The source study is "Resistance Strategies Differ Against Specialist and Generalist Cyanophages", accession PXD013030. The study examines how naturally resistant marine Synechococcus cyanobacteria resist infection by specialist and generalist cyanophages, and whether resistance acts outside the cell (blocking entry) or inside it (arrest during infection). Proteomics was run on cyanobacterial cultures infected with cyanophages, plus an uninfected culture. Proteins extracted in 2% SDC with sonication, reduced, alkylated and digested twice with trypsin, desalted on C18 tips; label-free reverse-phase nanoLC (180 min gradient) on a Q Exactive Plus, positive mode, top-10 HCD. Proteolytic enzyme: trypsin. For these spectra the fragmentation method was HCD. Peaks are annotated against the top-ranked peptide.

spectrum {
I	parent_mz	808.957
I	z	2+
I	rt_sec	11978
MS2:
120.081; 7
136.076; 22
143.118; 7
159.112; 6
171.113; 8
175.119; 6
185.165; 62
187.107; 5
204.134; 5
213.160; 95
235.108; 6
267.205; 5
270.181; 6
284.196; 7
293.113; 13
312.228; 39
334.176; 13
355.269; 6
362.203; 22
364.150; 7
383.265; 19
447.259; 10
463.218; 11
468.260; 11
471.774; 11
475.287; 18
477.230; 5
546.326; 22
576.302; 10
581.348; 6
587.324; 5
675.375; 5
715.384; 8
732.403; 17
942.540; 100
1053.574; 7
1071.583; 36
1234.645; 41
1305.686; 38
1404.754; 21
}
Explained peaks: 136.08 imm Y | 143.12 int. VA-CO | 171.11 int. VA | 185.17 a2 | 187.11 y2-NH3 | 204.13 y2 | 213.16 b2 | 235.11 int. AY | 270.18 int. VVA | 293.11 int. YE | 312.23 b3 | 334.18 int. VAY | 355.27 a4 | 362.20 y4 | 364.15 int. AYE | 383.27 b4 | 463.22 int. VAYE | 468.26 int. PIWA | 471.77 y9²⁺ | 475.29 y5 | 546.33 b5 | 581.35 int. PIWAI | 675.38 b6 | 715.38 y7-NH3 | 732.40 y7 | 942.54 y9 | 1053.57 b9-H2O | 1071.58 b9 | 1234.65 y11 | 1305.69 y12 | 1404.75 y13
What it could be:
#1 LVVAYEPIWAIGTGK, probability 99%
Mods: none
Chemical formula: C78H121N17O20
Theoretical neutral mass: 1615.8974 Da
Explained intensity: 92%